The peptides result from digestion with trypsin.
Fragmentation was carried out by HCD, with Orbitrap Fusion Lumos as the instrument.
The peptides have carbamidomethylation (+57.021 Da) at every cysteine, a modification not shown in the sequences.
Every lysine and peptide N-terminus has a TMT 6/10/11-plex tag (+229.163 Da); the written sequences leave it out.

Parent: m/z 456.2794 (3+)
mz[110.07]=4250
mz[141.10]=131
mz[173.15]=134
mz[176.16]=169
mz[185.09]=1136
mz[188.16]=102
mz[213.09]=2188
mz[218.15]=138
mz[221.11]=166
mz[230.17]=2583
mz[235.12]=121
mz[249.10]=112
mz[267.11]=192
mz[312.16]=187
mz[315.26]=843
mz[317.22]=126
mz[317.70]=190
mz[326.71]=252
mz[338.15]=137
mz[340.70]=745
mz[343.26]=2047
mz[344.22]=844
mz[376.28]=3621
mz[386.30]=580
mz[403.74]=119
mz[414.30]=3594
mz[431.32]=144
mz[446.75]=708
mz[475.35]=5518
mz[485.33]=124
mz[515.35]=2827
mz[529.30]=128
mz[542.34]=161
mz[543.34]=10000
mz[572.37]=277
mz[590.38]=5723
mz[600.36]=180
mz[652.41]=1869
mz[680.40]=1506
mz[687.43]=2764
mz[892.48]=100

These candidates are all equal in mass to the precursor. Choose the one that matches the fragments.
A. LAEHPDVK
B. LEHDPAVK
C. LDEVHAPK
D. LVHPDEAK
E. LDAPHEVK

A, that is, LAEHPDVK. Matched b and y fragment ions: 12 for A, 5 for B, 2 for C, 2 for D and 5 for E.

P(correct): 99%
Peak annotations:
b3: 543.34
y3: 590.38
y2: 475.35
immonium H: 110.07
y1: 376.28
b2: 414.30
a3: 515.35
y4: 687.43
whole tag: 230.17
int(PD): 213.09
b1: 343.26
a4: 652.41
b4: 680.40
int(PD-CO): 185.09
y4^2+: 344.22
a1: 315.26
b4^2+: 340.70
b6^2+: 446.75
a2: 386.30
y3-H2O: 572.37
int(EH): 267.11
int(PDV): 312.16
int(AEH): 338.15
int(HP): 235.12
y5-H2O^2+: 403.74
int(EH-H2O): 249.10
b6: 892.48